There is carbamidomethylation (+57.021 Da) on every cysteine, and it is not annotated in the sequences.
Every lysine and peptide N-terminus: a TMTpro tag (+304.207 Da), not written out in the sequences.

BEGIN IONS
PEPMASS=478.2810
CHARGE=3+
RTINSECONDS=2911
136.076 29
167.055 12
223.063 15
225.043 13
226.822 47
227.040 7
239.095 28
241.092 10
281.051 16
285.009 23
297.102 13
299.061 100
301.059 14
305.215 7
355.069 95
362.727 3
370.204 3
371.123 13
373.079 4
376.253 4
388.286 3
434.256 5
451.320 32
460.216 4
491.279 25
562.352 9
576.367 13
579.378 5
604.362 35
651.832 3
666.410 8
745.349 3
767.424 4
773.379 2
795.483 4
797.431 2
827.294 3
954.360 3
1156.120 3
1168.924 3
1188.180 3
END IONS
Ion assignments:
immonium Y	136.076
intact tag	305.215
b1+	434.256
y1+	451.320
b2+	491.279
y2-NH3+	562.352
a3+	576.367
y2+	579.378
b3+	604.362
y3+	666.410
b4+	767.424
Candidate: EGLYSQK (secure)
Modifications: only the fixed ones
Formula: C52[13C]14H107N11[15N]4O19
Precursor mass error: -0.5 ppm
Intensity explained: 27%
Backbone bonds with an ion: 6 of 6
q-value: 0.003
Protein match: HTH cro/C1-type domain-containing protein (Bd1749, Q6MM90)

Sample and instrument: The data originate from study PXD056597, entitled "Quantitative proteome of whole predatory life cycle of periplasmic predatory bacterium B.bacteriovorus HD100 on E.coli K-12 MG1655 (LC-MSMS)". Sample origin: Bdellovibrio bacteriovorus HD100. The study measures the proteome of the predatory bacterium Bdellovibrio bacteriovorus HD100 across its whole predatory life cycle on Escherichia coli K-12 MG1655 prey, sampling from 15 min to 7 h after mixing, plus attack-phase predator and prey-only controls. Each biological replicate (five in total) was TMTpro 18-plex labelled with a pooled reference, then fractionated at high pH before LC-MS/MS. Experimental condition: strain: HD100 and K-12 MG1655; material: cell pellet; genotype: wild type; medium: Ca/HEPES buffer. Proteolysis: trypsin. MS used: Orbitrap Fusion Lumos.